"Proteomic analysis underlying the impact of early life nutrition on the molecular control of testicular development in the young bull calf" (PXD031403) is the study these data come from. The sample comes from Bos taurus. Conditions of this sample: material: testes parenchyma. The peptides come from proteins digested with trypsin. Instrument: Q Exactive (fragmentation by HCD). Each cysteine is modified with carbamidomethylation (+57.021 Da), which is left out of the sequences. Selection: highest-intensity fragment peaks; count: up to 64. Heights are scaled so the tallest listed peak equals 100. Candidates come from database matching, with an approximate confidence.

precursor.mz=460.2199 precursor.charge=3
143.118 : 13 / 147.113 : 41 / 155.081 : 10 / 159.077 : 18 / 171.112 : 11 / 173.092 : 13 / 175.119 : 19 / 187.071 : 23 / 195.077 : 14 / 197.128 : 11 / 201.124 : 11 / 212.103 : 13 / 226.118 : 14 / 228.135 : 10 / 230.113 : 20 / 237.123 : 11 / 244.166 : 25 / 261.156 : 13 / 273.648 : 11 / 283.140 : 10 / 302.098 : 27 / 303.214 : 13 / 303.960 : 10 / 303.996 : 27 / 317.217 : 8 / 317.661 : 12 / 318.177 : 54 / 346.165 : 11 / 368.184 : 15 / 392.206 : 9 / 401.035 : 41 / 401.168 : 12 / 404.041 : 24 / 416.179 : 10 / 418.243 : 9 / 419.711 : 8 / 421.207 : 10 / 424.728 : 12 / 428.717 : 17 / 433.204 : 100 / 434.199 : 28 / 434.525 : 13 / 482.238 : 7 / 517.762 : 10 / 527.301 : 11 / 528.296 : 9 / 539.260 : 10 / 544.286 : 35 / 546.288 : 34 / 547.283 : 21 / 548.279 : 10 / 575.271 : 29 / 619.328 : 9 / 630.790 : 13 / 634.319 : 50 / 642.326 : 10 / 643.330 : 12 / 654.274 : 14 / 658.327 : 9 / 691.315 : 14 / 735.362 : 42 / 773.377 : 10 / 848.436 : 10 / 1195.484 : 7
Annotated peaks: y1+ at 147.113, y2+ at 303.214, y3+ at 418.243, y4+ at 547.283, y5+ at 634.319, y5++ at 317.661, y6+ at 735.362, y6++ at 368.184, y7+ at 848.436, y7++ at 424.728, y8++ at 482.238, y9++ at 517.762, y10++ at 575.271, b2+ at 230.113, b4+ at 416.179, y11-NH3++ at 630.790, b2-H2O+ at 212.103, int(DAD) at 302.098
Peptide call: TQDADLTSEDRK, near certain
Modified residues: none
Chemical formula: C54H91N17O25
Precursor error: +0.5 ppm
Share of listed intensity explained: 31%
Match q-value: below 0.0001
Protein's organism: Bos taurus
Neutral mass: 1377.638 Da
Residues the ladder does not order: T1-Q2